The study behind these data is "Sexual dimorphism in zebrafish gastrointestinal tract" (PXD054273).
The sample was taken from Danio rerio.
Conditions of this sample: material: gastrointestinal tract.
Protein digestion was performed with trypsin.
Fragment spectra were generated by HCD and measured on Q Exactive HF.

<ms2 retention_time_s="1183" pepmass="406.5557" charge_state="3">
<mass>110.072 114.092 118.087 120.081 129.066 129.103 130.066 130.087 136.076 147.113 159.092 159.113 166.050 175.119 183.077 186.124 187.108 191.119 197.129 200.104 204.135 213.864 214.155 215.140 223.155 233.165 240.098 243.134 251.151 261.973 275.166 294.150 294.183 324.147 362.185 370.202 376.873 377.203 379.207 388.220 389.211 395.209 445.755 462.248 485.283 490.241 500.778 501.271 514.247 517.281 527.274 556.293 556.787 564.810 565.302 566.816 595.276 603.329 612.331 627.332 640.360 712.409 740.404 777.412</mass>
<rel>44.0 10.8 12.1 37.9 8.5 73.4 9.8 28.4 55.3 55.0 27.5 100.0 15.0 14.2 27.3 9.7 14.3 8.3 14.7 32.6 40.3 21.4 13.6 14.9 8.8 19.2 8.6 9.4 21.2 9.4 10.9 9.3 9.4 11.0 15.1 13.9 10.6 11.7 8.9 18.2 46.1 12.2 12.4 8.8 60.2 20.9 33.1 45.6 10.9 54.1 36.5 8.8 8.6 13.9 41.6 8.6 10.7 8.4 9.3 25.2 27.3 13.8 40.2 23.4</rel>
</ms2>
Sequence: AQQLHLHWGK
Estimated confidence: 99%
Close rivals: n/a
Mods: none
Calculated mass: 1216.6465 Da
Precursor error: -1.0 ppm
Matched intensity: 41%
Bond coverage: 7 of 9
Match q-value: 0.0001
Observed mass: 1216.645 Da
Order not fixed by the main ion series: A1-Q2, H7-W8
What each peak is:
* 147.11 = y1+
* 204.14 = y2+
* 527.27 = y4+
* 640.36 = y5+
* 777.41 = y6+
* 389.21 = y6++
* 445.76 = y7++
* 200.10 = b2+
* 129.10 = y1-H2O+
* 130.09 = y1-NH3+
* 186.12 = y2-H2O+
* 187.11 = y2-NH3+
* 501.27 = y8-NH3++
* 565.30 = y9-NH3++
* 183.08 = b2-NH3+
* 379.21 = int. QLH
* 110.07 = imm. H
* 159.09 = imm. W